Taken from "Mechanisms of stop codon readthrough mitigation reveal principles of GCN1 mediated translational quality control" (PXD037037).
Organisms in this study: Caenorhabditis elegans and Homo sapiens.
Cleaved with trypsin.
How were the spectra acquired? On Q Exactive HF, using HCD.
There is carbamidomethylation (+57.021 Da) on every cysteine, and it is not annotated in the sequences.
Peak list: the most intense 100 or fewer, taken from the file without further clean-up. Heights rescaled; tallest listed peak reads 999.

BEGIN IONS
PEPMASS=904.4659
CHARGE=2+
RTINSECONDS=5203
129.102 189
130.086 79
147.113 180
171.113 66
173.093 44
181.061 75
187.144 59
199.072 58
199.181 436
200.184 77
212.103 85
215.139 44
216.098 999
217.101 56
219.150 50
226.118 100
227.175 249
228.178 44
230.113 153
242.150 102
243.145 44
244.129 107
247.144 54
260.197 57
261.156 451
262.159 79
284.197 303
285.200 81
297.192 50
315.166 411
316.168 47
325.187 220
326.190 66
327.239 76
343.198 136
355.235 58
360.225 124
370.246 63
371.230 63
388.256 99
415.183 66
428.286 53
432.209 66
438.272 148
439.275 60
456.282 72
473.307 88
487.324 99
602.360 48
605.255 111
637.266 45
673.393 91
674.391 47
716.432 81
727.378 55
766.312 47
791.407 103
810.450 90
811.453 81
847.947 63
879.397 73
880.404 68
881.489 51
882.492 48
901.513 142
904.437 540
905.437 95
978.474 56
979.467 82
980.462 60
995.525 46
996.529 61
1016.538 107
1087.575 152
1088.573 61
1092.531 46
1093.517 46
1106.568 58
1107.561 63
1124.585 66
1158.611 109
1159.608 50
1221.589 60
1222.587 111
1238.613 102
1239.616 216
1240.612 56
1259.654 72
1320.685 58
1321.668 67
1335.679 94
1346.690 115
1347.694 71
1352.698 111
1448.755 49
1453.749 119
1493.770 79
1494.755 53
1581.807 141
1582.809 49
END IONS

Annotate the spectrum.
216.098: b2
315.166: b3
129.102: y1-H2O
147.113: y1
1087.575: y10
901.513: y8
1346.690: y13
1158.611: y11
244.129: int TAA
1016.538: y9
226.118: int TAA-H2O
487.324: y4
388.256: y3
716.432: y6
1493.770: y14
130.086: y1-NH3
1259.654: y12
1347.694: y13 isotope
370.246: y3-H2O
371.230: y3-NH3
1088.573: y10 isotope
199.072: b2-NH3
260.197: y2
217.101: b2 isotope
1159.608: y11 isotope
316.168: b3 isotope

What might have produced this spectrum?
SQVFSTAADGQTQVQIK (0.99)

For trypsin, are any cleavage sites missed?
Missed sites: 0.

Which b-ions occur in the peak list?
b2 and b3.

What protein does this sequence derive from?
Heat shock protein hsp-6 (hsp-6, P11141, Caenorhabditis elegans), residues 448 to 464.